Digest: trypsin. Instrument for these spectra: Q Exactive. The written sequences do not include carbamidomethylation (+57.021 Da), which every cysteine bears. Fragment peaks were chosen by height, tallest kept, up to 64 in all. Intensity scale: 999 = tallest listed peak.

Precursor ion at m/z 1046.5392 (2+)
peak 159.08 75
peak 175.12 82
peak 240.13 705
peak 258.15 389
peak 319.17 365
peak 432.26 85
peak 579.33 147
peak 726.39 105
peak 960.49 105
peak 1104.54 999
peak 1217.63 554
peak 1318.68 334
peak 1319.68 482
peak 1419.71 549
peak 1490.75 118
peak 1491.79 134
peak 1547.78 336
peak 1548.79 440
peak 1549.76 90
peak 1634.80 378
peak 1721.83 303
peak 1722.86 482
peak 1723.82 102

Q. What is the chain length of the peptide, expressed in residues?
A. The peptide is 21 residues long.

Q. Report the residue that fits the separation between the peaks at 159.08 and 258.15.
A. Gap 99.07: valine (V), residue mass 99.07.

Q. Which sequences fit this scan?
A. ASVLSSGATTLGSSFFFLGSR
Reliability: 99%
Also possible: -

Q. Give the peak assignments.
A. b2 = 159.08, y1 = 175.12, b3-H2O = 240.13, b3 = 258.15, y3 = 319.17, y4 = 432.26, y5 = 579.33, y6 = 726.39, y8 = 960.49, y10 = 1104.54, y11 = 1217.63, y12 = 1318.68, y12 isotope = 1319.68, y13 = 1419.71, y14 = 1490.75, y15 = 1547.78, y15 isotope = 1548.79, y16 = 1634.80, y17 = 1721.83